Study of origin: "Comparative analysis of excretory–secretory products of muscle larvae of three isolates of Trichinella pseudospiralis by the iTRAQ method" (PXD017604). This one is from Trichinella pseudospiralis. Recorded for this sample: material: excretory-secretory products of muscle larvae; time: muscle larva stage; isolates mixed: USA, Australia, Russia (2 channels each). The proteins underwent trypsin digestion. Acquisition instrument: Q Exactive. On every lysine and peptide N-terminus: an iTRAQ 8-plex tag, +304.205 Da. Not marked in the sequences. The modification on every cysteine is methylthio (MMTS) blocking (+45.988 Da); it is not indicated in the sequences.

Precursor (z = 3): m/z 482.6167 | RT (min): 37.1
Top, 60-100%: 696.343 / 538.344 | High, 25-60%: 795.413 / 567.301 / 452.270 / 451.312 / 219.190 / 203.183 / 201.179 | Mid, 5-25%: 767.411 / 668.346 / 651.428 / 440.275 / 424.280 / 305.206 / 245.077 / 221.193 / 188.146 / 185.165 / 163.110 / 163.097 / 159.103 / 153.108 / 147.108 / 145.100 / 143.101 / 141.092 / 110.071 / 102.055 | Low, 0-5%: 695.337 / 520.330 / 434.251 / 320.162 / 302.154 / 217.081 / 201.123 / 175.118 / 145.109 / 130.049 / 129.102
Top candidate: FN[+0.9840]EVISK
Probability correct: 0.99
Modifications: deamidation on N2; Chemical formula: C52[13C]14H108N14[15N]2O19; Explained intensity: 52%; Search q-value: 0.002; Protein match: ADP-ribose pyrophosphatase, mitochondrial (NUDT9, A0A0V1FPS7); Protein positions: 438-444; Species: Trichinella pseudospiralis; Residues whose order the peaks leave open: F1-N2
Peak assignments:
immonium E	102.06
a(1)	424.28
y(5)^2	440.28
y(1)	451.31
y(2)-H2O	520.33
y(2)	538.34
b(2)	567.30
y(3)	651.43
a(3)	668.35
b(3)	696.34
a(4)	767.41
b(4)	795.41